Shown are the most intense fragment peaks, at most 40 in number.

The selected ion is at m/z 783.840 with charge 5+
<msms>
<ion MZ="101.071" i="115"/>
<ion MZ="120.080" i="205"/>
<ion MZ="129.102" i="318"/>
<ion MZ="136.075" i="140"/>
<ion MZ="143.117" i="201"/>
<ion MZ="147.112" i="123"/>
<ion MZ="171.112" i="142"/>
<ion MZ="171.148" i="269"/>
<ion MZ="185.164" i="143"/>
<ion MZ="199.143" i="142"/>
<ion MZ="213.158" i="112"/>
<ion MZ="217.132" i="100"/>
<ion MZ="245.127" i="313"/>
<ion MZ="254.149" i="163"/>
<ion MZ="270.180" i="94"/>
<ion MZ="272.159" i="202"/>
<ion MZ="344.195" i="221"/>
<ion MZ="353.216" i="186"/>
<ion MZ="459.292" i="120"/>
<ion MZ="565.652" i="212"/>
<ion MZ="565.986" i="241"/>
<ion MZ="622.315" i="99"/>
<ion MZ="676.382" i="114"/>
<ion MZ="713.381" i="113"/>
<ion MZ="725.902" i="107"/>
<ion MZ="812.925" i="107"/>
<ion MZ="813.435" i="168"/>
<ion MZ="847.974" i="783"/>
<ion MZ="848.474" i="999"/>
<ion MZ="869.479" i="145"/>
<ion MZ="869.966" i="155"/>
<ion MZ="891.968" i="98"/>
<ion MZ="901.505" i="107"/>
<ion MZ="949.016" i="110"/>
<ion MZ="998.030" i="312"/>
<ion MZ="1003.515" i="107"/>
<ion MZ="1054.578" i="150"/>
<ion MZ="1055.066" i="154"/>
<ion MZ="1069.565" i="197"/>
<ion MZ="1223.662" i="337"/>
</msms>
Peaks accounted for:
147.112	y1+
459.292	y4+
1223.662	y11+
676.382	y12++
847.974	y15++
565.652	y15+++
171.112	b2+
272.159	b3+
869.479	b16++
998.030	b18++
1054.578	b19++
129.102	y1-H2O+
254.149	b3-H2O+
353.216	b4-H2O+
143.117	a2+
217.132	PF-CO internal
245.127	PF internal
344.195	PFV internal
622.315	PPGLQE internal
101.071	Imm-Q
120.080	Imm-F
565.986	y15+++ iso1
848.474	y15++ iso1
Top hit: GITVPEKLKEFMPPGLQELIPFVKPAPIEQEPSKK (90%)
Chemical formula: C183H296N42O50S; Matched intensity: 71%; Observed mass: 3914.164 Da; Stretches of unproven order: G1-I2, V4-L16, Q17-E18, P21-V23, P25-E31, P32-K34

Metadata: Source organism: Homo sapiens. Enzymatic digestion was performed using trypsin. How were the ions fragmented? By HCD.